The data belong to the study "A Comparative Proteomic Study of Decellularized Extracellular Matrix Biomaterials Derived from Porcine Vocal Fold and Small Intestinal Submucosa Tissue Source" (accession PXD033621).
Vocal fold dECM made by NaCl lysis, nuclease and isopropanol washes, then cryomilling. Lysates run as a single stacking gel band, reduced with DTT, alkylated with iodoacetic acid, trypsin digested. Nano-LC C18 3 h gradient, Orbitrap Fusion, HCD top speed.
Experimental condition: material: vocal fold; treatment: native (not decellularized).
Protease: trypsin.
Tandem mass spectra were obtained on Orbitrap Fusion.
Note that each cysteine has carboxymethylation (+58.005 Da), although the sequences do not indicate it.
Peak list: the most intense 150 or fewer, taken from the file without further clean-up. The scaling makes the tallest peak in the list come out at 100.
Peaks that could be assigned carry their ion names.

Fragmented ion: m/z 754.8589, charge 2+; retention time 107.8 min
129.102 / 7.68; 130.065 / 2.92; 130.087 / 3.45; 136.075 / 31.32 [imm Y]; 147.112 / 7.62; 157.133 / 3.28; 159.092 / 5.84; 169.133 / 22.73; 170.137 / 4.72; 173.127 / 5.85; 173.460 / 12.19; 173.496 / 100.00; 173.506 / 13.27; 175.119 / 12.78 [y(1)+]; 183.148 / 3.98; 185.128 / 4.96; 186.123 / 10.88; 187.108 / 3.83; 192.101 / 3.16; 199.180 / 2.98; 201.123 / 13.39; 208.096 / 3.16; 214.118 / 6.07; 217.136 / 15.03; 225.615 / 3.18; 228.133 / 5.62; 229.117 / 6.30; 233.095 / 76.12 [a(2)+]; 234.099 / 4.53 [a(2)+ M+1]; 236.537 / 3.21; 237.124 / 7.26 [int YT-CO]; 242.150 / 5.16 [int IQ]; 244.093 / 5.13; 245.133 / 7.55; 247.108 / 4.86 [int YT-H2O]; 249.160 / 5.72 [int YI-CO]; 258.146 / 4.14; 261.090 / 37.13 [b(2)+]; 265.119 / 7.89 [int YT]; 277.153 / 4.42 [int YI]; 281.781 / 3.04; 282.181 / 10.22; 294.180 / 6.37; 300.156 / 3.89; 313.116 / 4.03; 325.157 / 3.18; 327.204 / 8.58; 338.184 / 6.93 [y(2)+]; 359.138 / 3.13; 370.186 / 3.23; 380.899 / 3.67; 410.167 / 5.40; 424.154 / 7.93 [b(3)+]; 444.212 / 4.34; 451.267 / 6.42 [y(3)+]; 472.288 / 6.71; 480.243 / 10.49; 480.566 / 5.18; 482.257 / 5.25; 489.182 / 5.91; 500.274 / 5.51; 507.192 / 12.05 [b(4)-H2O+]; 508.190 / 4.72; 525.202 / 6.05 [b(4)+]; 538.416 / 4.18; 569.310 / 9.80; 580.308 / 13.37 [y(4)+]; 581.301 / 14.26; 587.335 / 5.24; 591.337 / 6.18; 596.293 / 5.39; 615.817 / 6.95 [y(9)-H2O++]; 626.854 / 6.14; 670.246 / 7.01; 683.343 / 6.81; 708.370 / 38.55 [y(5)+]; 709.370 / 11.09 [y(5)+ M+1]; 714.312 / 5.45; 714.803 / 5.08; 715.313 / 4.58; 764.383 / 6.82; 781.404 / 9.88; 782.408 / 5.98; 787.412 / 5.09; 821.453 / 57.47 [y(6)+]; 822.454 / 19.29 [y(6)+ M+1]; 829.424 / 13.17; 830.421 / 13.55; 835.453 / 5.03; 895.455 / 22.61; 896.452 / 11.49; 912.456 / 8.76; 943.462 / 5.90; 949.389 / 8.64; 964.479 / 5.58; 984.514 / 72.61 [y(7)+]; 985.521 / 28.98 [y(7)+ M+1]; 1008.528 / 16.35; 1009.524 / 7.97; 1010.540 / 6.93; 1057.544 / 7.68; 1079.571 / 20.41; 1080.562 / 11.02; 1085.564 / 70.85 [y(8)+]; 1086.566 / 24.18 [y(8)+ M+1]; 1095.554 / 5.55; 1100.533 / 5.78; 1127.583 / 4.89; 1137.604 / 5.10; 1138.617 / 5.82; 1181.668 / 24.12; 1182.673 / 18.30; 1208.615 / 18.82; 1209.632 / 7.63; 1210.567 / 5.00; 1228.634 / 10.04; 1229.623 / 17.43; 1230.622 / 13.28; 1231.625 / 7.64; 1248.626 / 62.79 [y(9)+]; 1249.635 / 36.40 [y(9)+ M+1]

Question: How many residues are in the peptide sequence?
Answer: The peptide is 11 residues long.

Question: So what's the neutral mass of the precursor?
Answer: By the relation M = (m/z − 1.00728) × 2, M is 1507.703 Da.

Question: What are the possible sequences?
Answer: CVYTYIQELYR
ID confidence: 99%
Alternatives: none found

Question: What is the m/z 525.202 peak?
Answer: Assignment for m/z 525.202: b(4)+, i.e. the first 4 residues (CVYT), charge 1+.